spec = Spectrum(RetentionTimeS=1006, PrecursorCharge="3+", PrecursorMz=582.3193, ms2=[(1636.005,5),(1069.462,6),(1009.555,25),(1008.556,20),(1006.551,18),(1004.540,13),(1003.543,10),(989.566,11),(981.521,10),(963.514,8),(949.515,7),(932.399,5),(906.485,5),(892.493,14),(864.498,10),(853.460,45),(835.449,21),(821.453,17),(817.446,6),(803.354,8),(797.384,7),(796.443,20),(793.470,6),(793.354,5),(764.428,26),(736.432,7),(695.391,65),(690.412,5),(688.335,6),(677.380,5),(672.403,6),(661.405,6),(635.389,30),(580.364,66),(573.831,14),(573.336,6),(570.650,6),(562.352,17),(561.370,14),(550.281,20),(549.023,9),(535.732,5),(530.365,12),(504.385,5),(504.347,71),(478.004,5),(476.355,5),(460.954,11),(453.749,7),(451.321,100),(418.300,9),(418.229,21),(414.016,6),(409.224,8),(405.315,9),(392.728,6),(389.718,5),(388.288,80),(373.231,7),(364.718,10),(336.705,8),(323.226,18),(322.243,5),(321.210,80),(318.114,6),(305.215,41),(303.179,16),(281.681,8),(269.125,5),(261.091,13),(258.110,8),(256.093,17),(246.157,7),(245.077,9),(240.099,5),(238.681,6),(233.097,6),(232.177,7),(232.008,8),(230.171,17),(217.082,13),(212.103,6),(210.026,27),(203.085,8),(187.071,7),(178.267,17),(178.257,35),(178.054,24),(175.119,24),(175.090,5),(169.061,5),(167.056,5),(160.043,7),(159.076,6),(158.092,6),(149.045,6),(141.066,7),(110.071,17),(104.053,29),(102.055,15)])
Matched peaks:
451.321  y1
580.364  y2
695.391  y3
796.443  y4
853.460  y5
981.521  y7
504.347  b2
635.389  b3
764.428  b4
821.453  b5
892.493  b6
949.515  b7
562.352  y2-H2O
281.681  y2-H2O^2
677.380  y3-H2O
389.718  y4-H2O^2
835.449  y5-H2O
418.229  y5-H2O^2
906.485  y6-H2O
453.749  y6-H2O^2
963.514  y7-H2O
405.315  a1
476.355  a2
736.432  a4
864.498  a6
240.099  internal-EGA-H2O
258.110  internal-EGA
318.114  internal-MEG
102.055  immonium E
104.053  immonium M
305.215  cleaved tag
Best match: K[TMTpro]AMEGAGTDEK[TMTpro], 0.99
Molecular formula: C61[13C]14H127N15[15N]4O25S | Calculated mass: 1743.9322 Da | Matched intensity: 45% | Bonds covered: 9 of 10 | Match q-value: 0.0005 | Neutral mass: 1743.936 Da | Order taken from the database: K1-A2

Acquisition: The material is from Mus musculus. Sample details: material: heart. Protein digestion was performed with trypsin. Setup: Orbitrap Fusion Lumos, HCD.